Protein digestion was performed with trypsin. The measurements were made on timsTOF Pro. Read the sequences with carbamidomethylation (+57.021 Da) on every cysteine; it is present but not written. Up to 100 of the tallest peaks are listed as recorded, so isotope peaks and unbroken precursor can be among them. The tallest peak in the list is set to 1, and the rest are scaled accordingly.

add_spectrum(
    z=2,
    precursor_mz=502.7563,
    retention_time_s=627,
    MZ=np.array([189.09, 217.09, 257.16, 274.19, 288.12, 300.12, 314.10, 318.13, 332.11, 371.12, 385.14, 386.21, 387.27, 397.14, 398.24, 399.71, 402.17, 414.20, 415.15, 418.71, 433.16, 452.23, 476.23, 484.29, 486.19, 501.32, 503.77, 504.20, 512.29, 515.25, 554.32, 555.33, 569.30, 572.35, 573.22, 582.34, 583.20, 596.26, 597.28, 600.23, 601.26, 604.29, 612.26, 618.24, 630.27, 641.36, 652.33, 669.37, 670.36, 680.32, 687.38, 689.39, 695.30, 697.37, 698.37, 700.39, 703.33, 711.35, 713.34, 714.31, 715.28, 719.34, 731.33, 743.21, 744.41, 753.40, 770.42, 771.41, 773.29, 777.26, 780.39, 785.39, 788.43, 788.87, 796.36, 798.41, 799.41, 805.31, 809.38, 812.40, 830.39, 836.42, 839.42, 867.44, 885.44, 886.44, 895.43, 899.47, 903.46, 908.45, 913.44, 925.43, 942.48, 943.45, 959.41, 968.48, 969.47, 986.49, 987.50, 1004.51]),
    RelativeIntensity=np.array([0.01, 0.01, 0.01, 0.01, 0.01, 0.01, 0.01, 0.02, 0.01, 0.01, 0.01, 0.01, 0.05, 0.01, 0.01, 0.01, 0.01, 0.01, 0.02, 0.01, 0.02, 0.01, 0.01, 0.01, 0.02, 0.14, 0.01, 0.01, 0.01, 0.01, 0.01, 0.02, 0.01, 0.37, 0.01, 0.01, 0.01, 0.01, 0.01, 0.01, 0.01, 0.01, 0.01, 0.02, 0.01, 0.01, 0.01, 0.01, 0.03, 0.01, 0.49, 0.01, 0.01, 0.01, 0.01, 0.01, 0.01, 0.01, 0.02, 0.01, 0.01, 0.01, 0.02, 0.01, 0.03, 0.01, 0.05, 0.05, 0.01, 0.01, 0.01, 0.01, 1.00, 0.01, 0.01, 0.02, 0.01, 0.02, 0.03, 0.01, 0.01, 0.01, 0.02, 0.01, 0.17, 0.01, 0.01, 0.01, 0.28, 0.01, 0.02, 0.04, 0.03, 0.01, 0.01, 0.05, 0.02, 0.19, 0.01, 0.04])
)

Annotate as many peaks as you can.
274.19 (y2 +VR), 387.27 (y3 +L), 572.35 (y5 +AN), 687.38 (y6 +D), 788.43 (y7 +T), 903.46 (y8 +D), 452.23 (y8++), 217.09 (b2 +TD), 318.13 (b3 +T), 433.16 (b4 +D), 618.24 (b6 +AN), 731.33 (b7 +L), 830.39 (b8 +V), 257.16 (y2-NH3), 484.29 (y4-NH3), 555.33 (y5-NH3), 669.37 (y6-H2O), 670.36 (y6-NH3), 770.42 (y7-H2O), 771.41 (y7-NH3), 885.44 (y8-H2O), 300.12 (b3-H2O), 415.15 (b4-H2O), 486.19 (b5-H2O), 600.23 (b6-H2O), 703.33 (a7), 1004.51 (parent), 288.12 (internal TDA), 314.10 (internal DTD-H2O), 332.11 (internal DTD), 402.17 (internal TDAN), 886.44 (y8-H2O 13C)

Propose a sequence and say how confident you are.
#1 TDTDANLVR (prob. 99%)

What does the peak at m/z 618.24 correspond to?
m/z 618.24 is identified as b6, representing the first 6 residues (TDTDAN), charge 1+.

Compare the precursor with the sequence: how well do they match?
Error +4.6 ppm vs. calculated m/z 502.7540.